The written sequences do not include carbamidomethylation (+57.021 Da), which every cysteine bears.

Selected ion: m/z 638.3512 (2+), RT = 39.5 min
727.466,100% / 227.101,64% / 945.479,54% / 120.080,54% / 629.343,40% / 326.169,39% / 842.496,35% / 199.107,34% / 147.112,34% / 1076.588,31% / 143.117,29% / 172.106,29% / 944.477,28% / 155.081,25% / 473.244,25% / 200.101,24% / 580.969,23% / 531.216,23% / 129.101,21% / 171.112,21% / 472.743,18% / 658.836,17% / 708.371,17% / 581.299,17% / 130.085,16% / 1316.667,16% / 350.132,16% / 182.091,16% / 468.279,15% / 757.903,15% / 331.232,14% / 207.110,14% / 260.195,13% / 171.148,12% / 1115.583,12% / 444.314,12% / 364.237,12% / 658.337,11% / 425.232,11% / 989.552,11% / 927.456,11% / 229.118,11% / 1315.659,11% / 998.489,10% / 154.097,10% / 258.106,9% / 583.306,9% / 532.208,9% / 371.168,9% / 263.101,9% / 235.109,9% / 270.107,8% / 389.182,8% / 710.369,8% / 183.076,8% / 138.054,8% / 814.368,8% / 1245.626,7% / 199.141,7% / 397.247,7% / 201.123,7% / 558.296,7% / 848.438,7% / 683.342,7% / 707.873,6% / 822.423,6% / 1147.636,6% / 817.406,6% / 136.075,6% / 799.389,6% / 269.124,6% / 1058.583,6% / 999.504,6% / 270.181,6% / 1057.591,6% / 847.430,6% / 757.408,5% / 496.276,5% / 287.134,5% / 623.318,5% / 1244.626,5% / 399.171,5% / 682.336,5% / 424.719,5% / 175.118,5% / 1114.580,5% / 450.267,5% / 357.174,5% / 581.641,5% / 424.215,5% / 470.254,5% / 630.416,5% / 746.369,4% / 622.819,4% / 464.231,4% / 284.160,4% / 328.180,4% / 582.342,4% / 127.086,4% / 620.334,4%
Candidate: QASFDPSVLAIK
Reliability: 0.99
Modifications: none | Molecular formula: C58H94N14O18 | Monoisotopic mass: 1274.6871 Da | Mass error: +0.6 ppm | Bonds covered: 10 of 11
Peak labels: 120.080 imm. F | 129.101 y1-H2O | 130.085 y1-NH3 | 147.112 y1 | 172.106 a2 | 182.091 b2-H2O | 183.076 b2-NH3 | 200.101 b2 | 260.195 y2 | 263.101 int FD | 269.124 b3-H2O | 270.107 b3-NH3 | 284.160 int PSV | 287.134 b3 | 331.232 y3 | 350.132 int SFD | 364.237 y7^2 | 444.314 y4 | 468.279 int PSVLA | 531.216 b5-H2O | 532.208 b5-NH3 | 629.343 prec-H2O^2 | 630.416 y6 | 727.466 y7 | 814.368 b8-H2O | 842.496 y8 | 927.456 b9-H2O | 989.552 y9 | 998.489 b10-H2O | 1058.583 y10-H2O | 1076.588 y10 | 1147.636 y11

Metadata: Peptides were produced with trypsin as the protease. Tandem mass spectra were obtained on Orbitrap Exploris 480 by means of HCD fragmentation.